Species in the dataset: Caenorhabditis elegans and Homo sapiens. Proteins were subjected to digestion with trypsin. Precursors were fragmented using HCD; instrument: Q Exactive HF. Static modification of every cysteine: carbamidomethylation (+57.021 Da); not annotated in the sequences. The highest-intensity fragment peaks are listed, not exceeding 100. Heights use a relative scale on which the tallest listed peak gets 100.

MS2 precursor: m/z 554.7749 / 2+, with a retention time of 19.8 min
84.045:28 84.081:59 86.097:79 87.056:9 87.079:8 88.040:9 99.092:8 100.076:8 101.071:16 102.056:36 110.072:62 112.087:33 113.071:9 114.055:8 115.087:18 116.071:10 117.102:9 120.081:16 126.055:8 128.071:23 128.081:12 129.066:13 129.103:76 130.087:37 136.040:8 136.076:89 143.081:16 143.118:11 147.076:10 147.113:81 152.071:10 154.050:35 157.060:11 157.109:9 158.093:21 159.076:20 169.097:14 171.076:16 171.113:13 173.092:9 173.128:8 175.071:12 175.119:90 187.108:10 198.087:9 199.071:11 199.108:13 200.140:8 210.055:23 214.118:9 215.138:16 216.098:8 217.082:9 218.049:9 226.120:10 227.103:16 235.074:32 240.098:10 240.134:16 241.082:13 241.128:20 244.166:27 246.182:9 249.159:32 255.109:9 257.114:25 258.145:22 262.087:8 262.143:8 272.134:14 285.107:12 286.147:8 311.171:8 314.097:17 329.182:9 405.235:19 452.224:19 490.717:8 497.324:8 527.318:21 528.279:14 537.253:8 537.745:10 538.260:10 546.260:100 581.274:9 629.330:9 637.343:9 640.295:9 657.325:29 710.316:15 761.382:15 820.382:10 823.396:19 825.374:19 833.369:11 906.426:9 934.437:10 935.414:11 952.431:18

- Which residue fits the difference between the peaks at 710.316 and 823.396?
  The spacing of 113.080 matches leucine or isoleucine (L/I), whose residue mass is 113.084.

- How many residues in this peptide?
  Residues: 8.

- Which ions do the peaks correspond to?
  175.119 -> y1 +R; 452.224 -> y3 +YN; 581.274 -> y4 +E; 710.316 -> y5 +E; 823.396 -> y6 +I; 952.431 -> y7 +E; 286.147 -> b2 +RE; 528.279 -> b4 +IE; 657.325 -> b5 +E; 820.382 -> b6 +Y; 934.437 -> b7 +N; 157.109 -> y1-H2O; 158.093 -> y1-NH3; 272.134 -> y2-NH3; 935.414 -> y7-NH3; 640.295 -> b5-NH3; 629.330 -> a5; 546.260 -> precursor-NH3++; 84.045 -> imm(E-H2O); 86.097 -> imm(L/I); 87.056 -> imm(N); 102.056 -> imm(E); 112.087 -> imm(R-NH3); 136.076 -> imm(Y)

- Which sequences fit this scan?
  REIEEYNR 99%

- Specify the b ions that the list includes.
  b2, b4, b5, b6 and b7.

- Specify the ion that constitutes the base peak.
  The peak at m/z 546.260 comes from precursor-NH3++, that is, the whole peptide after loss of ammonia.

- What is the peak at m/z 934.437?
  The signal at m/z 934.437 corresponds to b7, namely the first 7 residues (REIEEYN), charge 1+.

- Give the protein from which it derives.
  GYF domain-containing protein gyf-1 (gyf-1, Q09237, Caenorhabditis elegans), residues 671 to 678.